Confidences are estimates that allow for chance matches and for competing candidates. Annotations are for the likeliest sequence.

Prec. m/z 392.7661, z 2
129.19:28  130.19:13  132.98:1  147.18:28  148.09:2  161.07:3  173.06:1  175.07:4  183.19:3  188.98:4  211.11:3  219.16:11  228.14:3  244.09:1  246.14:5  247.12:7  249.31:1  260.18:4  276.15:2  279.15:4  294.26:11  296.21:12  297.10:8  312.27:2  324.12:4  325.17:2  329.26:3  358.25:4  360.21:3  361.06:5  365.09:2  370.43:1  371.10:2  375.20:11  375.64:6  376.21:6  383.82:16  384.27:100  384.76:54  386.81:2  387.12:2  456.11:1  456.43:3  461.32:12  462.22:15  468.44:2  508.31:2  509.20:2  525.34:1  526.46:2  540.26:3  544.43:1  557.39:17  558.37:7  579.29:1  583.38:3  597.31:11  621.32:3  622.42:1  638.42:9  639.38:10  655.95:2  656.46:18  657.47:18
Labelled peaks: 147.18 y_1 | 260.18 y_2 | 456.43 y_4 | 557.39 y_5 | 656.46 y_6 | 228.14 b_2 | 329.26 b_3 | 638.42 b_6 | 129.19 y_1-H2O | 540.26 y_5-NH3 | 639.38 y_6-NH3 | 211.11 b_2-NH3 | 312.27 b_3-NH3 | 621.32 b_6-NH3 | 383.82 prec-H2O++ | 558.37 y_5 iso1 | 622.42 b_6-NH3 iso1
Plausible peptides:
1) KVTPVLK [firm]
Mods: none
Molecular formula: C37H69N9O9
Precursor error: -5.3 ppm
Explained intensity: 30%
Bond coverage: 5 of 6
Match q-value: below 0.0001
From protein: Uncharacterized protein (AB1Y20_020492, A0AB34JZH5)
Position in protein: 165-171
Protein's organism: Prymnesium parvum
Precursor neutral mass: 783.518 Da

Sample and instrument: Species sampled: Prymnesium parvum. Experimental condition: strain: 12B1; material: lyophilized cell pellet; extract: tryptic peptides (urea/SDS lysate). Digested with trypsin. Mass spectrometer: Orbitrap Fusion. Fragmentation method: CID. Fragment m/z values are accurate only to about 0.5.